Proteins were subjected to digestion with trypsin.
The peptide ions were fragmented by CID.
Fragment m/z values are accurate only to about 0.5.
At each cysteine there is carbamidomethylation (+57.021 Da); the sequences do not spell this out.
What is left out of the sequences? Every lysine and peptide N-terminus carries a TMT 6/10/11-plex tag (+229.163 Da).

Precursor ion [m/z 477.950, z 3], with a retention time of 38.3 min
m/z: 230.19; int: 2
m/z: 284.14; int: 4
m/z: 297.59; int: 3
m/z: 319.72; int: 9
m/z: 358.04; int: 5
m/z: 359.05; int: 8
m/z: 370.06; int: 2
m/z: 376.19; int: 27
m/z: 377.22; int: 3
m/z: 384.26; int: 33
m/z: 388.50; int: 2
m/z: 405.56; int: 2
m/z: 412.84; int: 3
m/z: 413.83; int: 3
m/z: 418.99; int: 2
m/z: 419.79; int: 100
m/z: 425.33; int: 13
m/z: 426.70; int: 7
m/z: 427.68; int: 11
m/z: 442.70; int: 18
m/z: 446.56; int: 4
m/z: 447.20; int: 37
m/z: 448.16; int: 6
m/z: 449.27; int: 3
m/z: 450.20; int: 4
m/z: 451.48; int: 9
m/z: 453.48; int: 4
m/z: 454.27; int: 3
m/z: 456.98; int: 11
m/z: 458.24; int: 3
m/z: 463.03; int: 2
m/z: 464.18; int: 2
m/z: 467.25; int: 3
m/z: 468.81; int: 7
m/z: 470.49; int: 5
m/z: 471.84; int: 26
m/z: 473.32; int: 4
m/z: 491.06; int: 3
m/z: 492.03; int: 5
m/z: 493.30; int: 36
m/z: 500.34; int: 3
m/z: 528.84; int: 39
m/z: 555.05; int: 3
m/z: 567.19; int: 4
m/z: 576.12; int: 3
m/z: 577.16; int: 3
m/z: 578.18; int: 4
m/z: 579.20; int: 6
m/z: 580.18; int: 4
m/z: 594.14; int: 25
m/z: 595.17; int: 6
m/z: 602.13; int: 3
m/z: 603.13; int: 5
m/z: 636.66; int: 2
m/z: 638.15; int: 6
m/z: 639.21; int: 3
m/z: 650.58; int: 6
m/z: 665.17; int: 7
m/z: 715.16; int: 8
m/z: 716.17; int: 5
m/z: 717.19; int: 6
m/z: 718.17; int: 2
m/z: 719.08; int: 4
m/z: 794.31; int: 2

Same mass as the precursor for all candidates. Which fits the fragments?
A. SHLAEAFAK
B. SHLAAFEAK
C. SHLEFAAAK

A - SHLAEAFAK.

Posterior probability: 0.99
Identified fragments:
  376.19 y1
  447.20 y2
  594.14 y3
  665.17 y4
  794.31 y5
  567.19 b3
  638.15 b4
  319.72 b4²⁺
  384.26 b5²⁺
  419.79 b6²⁺
  493.30 b7²⁺
  528.84 b8²⁺
  471.84 prec-H2O³⁺
  377.22 y1 isotope
  448.16 y2 isotope
  595.17 y3 isotope
  639.21 b4 isotope